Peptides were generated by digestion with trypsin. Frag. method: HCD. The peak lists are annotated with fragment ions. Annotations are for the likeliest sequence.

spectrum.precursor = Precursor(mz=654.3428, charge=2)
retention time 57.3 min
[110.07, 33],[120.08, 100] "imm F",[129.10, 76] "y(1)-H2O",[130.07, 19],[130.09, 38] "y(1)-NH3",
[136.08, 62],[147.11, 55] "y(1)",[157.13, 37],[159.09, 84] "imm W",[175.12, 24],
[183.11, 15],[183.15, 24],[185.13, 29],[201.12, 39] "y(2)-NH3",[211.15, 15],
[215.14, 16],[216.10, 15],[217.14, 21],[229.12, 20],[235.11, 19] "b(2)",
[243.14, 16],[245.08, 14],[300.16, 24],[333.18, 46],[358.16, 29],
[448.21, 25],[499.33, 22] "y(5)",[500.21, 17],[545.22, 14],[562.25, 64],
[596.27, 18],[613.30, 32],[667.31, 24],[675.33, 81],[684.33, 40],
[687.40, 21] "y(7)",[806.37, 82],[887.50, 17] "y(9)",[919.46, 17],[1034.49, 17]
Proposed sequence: FSWSLGMPIAAK
ID confidence: 90%
Modifications: none | Monoisotopic mass: 1306.6744 Da | Mass error: -2.5 ppm | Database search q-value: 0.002 | Observed mass: 1306.671 Da | Order not fixed by the main ion series: F1-S2, S4-L5, G6-M7, P8-A11